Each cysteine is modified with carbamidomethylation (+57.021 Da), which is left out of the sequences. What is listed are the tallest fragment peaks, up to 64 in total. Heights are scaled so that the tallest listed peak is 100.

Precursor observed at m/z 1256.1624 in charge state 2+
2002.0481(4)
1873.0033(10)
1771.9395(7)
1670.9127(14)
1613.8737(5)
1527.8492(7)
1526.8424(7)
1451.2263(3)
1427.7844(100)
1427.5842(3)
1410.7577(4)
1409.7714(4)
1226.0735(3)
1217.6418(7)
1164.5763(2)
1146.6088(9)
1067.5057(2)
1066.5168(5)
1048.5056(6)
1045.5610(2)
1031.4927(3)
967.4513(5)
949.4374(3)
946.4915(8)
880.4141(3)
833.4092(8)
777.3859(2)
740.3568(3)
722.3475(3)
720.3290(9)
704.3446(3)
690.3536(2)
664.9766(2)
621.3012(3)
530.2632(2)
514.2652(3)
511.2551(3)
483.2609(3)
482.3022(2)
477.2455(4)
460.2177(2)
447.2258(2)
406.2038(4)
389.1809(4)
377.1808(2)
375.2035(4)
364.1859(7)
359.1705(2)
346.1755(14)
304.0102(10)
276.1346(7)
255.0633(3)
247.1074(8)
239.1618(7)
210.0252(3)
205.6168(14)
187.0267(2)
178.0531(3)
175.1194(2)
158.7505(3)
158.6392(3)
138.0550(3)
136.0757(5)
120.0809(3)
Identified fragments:
120.0809	Imm-F
136.0757	Imm-Y
175.1194	y(1)
247.1074	b(2)-H2O
276.1346	internal FQ
346.1755	b(3)-H2O
359.1705	internal FQT-H2O
364.1859	b(3)
375.2035	internal VFQ
377.1808	internal FQT
389.1809	y(4)-NH3
406.2038	y(4)
460.2177	y(5)-NH3
477.2455	y(5)
483.2609	a(4)
511.2551	b(4)
621.3012	b(5)-H2O
720.3290	y(7)
722.3475	b(6)-H2O
740.3568	b(6)
833.4092	y(8)
880.4141	b(8)-H2O
946.4915	y(9)
967.4513	b(9)-H2O
1045.5610	y(10)
1066.5168	b(10)-H2O
1067.5057	b(10)-NH3
1146.6088	y(11)
1164.5763	b(11)-NH3
1217.6418	y(12)
1409.7714	y(14)-H2O
1410.7577	y(14)-NH3
1427.7844	y(14)
1526.8424	y(15)
1527.8492	y(15) 13C
1613.8737	y(16)
1670.9127	y(17)
1771.9395	y(18)
1873.0033	y(19)
Leading candidate: YTVFQTTGSVPIATVIINEASGSR (0.99)
Modifications: none
Error: +3.4 ppm
Share of listed intensity explained: 76%
Cleavages seen: 17 of 23
From protein: Isoform A of Ketohexokinase (KHK, P50053-2)
Taxon: Homo sapiens
Neutral mass: 2510.310 Da
Stretches of unproven order: Y1-V3, P11-I12, N18-E19, S21-S23

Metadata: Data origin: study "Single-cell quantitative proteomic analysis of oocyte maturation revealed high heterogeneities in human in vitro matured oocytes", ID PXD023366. Derived from Homo sapiens. The sample: material: oocyte (single cell); time: germinal vesicle stage; treatment: none (immature). Digestion: trypsin. The peptide ions were fragmented by HCD; the mass spectrometer was Q Exactive HF.